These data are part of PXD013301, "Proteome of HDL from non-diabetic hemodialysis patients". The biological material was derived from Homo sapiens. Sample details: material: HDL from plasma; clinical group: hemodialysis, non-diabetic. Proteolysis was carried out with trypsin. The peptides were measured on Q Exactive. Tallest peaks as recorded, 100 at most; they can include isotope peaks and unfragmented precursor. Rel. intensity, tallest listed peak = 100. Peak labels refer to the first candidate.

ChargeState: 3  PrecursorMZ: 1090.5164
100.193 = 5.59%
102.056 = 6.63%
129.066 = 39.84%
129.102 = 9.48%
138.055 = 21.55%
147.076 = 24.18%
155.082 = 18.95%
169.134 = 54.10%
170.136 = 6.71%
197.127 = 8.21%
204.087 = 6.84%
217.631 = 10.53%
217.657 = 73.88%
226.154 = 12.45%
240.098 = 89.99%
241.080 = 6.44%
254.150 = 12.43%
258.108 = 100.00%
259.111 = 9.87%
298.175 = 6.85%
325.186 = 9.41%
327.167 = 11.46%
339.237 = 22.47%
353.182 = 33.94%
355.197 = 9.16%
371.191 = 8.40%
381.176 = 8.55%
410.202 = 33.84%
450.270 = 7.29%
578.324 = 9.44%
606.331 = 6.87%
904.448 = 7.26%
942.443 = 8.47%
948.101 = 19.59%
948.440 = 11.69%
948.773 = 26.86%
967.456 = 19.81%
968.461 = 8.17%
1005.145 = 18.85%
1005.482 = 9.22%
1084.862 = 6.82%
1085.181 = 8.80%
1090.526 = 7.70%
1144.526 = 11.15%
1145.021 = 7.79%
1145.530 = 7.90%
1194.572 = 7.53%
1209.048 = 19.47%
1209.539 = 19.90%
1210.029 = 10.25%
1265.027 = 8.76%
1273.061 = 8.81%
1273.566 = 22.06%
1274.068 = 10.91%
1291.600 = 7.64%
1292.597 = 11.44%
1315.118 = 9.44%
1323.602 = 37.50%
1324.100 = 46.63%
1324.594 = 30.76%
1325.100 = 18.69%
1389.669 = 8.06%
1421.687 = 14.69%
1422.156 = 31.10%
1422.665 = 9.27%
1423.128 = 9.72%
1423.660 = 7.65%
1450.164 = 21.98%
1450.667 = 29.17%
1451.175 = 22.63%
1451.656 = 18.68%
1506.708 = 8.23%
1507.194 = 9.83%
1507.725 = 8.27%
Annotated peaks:
m/z 258.108: b2+
m/z 240.098: b2-H2O+
m/z 169.134: PV-CO internal
m/z 1323.602: y11+
m/z 353.182: b3-H2O+
m/z 410.202: b4-H2O+
m/z 1324.594: y11+ isotope
m/z 1450.667: y24++ isotope
m/z 1451.175: y24++ 2nd isotope
m/z 1273.566: y20++ isotope
m/z 1450.164: y24++
m/z 1209.539: y19++ isotope
m/z 1209.048: y19++
m/z 155.082: GP internal
m/z 1421.687: y23++
m/z 254.150: GPV internal
m/z 1144.526: y18++
m/z 1274.068: y20++ 2nd isotope
m/z 259.111: b2+ isotope
m/z 129.102: y1-H2O+
m/z 355.197: GPVT internal
m/z 1273.061: y20++
m/z 381.176: y3+
m/z 371.191: b3+
m/z 1506.708: y25++
m/z 197.127: PV internal
m/z 1145.530: y18++ 2nd isotope
m/z 1145.021: y18++ isotope
m/z 1194.572: y10+
m/z 904.448: y15++
m/z 606.331: b6-H2O+
m/z 298.175: PVT internal
m/z 170.136: PV-CO internal isotope
m/z 102.056: a1+
m/z 241.080: b2-NH3+
Proposed sequence: EQLGPVTQEFW[Dioxidation]DNLEKETEGLRQEM[Oxidation]SK
Assignment confidence: unlikely, 35%
Close rivals: -